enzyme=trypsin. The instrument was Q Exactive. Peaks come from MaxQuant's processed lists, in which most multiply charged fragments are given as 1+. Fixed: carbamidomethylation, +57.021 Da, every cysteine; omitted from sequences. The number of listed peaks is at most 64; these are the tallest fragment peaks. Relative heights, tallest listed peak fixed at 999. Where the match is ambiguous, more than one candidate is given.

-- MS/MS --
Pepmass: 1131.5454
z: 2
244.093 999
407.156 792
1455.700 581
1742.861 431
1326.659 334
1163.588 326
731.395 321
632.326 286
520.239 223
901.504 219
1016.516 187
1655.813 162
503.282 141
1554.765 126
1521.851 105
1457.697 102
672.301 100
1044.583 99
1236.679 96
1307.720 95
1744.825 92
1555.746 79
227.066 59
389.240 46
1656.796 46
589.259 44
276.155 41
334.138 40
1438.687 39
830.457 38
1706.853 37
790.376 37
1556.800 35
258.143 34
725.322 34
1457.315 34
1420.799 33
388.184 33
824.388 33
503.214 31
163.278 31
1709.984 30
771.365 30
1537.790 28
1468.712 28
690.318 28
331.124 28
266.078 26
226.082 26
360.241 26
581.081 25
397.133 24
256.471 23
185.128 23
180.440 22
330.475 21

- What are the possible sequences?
  * DQYLSTVEYFDAVVENLEK	near certain

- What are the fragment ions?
  276.155,y(2)
389.240,y(3)
503.282,y(4)
632.326,y(5)
731.395,y(6)
830.457,y(7)
901.504,y(8)
1016.516,y(9)
1163.588,y(10)
1326.659,y(11)
1455.700,y(12)
1554.765,y(13)
1655.813,y(14)
1742.861,y(15)
244.093,b(2)
407.156,b(3)
520.239,b(4)
258.143,y(2)-H2O
1438.687,y(12)-NH3
226.082,b(2)-H2O
227.066,b(2)-NH3
503.214,b(4)-NH3
589.259,b(5)-H2O
690.318,b(6)-H2O
334.138,internal FDA

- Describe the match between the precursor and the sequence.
  The m/z calculates to 1131.5443, so the error is +1.0 ppm.

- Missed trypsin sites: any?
  Missed sites: 0.